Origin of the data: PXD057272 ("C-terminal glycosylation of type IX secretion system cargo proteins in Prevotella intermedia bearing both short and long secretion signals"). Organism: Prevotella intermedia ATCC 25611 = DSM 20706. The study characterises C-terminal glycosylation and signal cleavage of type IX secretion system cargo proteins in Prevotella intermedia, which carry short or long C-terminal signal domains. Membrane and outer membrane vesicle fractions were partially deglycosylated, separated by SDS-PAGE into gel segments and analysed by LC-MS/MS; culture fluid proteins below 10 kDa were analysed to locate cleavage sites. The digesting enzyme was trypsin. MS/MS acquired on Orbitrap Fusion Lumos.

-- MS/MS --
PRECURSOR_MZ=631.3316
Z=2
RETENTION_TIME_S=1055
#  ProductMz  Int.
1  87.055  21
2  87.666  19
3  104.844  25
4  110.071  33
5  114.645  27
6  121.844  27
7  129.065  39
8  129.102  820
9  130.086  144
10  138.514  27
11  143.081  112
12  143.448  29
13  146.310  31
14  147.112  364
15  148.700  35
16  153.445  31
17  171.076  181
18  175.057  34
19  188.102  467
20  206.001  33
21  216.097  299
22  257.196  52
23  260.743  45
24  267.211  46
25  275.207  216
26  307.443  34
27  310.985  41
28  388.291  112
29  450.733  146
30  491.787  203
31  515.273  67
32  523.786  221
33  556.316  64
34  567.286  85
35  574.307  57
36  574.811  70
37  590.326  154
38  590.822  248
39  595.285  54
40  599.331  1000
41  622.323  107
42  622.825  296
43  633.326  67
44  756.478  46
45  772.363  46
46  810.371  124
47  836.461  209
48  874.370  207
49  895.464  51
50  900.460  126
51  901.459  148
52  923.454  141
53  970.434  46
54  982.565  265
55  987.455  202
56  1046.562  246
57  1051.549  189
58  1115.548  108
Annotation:
ion	m/z
y(1)+	147.11
y(2)+	275.21
y(3)+	388.29
y(8)+	1046.56
y(8)++	523.79
y(9)++	574.31
b(2)+	216.10
b(7)+	874.37
b(8)+	987.46
b(9)+	1115.55
y(1)-H2O+	129.10
y(1)-NH3+	130.09
y(2)-H2O+	257.20
y(8)-CH4SO+	982.57
y(8)-CH4SO++	491.79
y(8)-NH3++	515.27
b(7)-CH4SO+	810.37
b(8)-CH4SO+	923.45
b(8)-NH3+	970.43
b(9)-CH4SO+	1051.55
a(1)+	87.06
a(2)+	188.10
prec-CH4SO++	599.33
prec-H2O++	622.32
int(PERM[Oxidation]EL)	772.36
y(9)++ isotope	574.81
Call: NTPERM[Oxidation]ELKK
Posterior probability: 99%
PTMs: oxidation on M6
Calculated monoisotopic mass: 1260.6496 Da
Intensity explained: 69%
Cleavages seen: 5 of 9
Protein: Large ribosomal subunit protein bL33 (rpmG, A0A0H5B4H4)
Protein positions: 38-47
Taxon: Prevotella intermedia
Order not fixed by the main ion series: P3-E7